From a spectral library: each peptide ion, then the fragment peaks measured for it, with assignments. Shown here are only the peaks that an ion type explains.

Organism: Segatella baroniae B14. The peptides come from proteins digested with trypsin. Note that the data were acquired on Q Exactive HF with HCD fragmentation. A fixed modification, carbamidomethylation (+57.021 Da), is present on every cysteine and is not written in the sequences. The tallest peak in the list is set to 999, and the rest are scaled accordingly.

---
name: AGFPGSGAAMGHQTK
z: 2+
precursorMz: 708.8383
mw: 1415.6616
Mz: [120.081, 129.102, 130.087, 147.113, 562.269, 570.303, 571.275, 701.337, 772.374, 900.433, 987.470, 1044.487, 1141.551]
h: [456, 265, 84, 224, 237, 130, 999, 103, 128, 135, 110, 209, 239]
ann: ["F immonium", "y1-H2O", "y1-NH3", "y1", "y12-H2O²⁺", "y5", "y12²⁺", "y6", "y7", "y9", "y10", "y11", "y12"]
Chance of being right: 99%